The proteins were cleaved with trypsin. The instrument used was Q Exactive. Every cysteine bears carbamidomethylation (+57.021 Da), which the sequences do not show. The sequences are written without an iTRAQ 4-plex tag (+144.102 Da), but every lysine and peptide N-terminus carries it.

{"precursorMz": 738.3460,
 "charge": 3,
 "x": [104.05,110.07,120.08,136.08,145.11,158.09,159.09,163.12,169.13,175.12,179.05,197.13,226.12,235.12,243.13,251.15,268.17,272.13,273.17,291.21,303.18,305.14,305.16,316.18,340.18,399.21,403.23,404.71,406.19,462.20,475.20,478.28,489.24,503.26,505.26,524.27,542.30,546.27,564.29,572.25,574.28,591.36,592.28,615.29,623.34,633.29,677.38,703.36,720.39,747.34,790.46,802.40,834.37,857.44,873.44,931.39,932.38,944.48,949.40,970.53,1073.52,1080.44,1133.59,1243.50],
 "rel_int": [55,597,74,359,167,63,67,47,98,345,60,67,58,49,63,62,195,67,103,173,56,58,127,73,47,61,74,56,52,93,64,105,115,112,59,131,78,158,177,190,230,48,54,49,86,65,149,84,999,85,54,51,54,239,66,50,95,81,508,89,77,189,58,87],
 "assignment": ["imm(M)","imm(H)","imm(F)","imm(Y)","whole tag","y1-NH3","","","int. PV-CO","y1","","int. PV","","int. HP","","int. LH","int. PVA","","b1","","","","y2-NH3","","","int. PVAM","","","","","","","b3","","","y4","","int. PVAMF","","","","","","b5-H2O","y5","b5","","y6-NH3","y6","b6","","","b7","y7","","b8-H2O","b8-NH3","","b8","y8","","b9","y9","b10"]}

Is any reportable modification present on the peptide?
None.

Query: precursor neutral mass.
Subtract 1.00728 from the m/z and multiply the result by 3: 2212.016 Da.

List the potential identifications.
1) QSEGSNSDMYLHPVAMFR (99%)

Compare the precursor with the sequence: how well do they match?
m/z (calc) = 738.3460; error = -0.1 ppm.

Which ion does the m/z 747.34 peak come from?
The peak at m/z 747.34 belongs to b6, i.e. the first 6 residues (QSEGSN), charge 1+.

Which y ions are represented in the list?
y1, y4, y5, y6, y7, y8 and y9.